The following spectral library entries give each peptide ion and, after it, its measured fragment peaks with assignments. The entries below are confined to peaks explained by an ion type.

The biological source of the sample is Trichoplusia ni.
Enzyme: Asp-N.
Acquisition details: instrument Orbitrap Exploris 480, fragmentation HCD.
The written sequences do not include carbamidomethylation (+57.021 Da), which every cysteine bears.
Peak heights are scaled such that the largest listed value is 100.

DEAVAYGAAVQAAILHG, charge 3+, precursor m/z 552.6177
(136.08 36.0%) <imm Y>
(143.12 27.8%) <AV-CO internal>
(171.11 15.7%) <AV internal>
(200.10 15.3%) <QA internal>
(213.10 91.6%) <y2>
(217.08 62.2%) <a2>
(245.08 100.0%) <b2>
(256.17 15.2%) <AAI internal>
(292.13 15.0%) <AYG internal>
(316.11 76.6%) <b3>
(326.18 29.9%) <y3>
(510.30 14.8%) <y5>
(581.34 30.0%) <y6>
(692.37 17.3%) <y7-NH3>
(709.40 27.9%) <y7>
(777.34 16.2%) <b8>
(808.47 19.2%) <y8>
Conf.: 99%